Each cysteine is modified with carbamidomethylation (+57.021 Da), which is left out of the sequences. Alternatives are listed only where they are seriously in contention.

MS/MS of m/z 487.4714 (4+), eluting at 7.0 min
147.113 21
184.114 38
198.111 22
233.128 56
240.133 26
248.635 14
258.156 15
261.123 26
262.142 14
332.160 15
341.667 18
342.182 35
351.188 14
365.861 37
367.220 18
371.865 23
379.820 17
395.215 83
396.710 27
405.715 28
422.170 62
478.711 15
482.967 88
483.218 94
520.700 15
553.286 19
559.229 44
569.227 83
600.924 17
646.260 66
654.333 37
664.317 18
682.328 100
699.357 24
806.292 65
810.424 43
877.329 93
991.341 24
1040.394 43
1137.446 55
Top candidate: RTHTGEKPYACSHCDK
Assignment confidence: almost certain
Modifications: only the fixed ones
Formula: C79H123N27O27S2
Protein match: Transcriptional repressor CTCF (CTCF, P49711)
Location: 515-530
Protein's organism: Homo sapiens
Observed mass: 1945.856 Da
Stretches of unproven order: R1-T2
Peak annotations: 147.113 y1; 198.111 b3^2; 233.128 int. PY-CO; 248.635 b4^2; 258.156 b2; 261.123 int. PY; 262.142 y2; 332.160 int. PYA; 341.667 b6^2; 367.220 a3; 379.820 y9^3; 395.215 b3; 396.710 b7-H2O^2; 405.715 b7^2; 422.170 y3; 482.967 precursor-H2O^4; 483.218 precursor-NH3^4; 520.700 y8^2; 553.286 b5; 559.229 y4; 569.227 y9^2; 600.924 b15^3; 646.260 y5; 654.333 a6; 664.317 b6-H2O; 682.328 b6; 806.292 y6; 810.424 b7; 877.329 y7; 1040.394 y8; 1137.446 y9

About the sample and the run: This one is from Homo sapiens. Experimental condition: strain: U2OS; treatment: hydroxyurea; time: 2 h; extract: His10-SUMO-2 conjugate purification (denaturing). Protease: trypsin. Frag. method: HCD.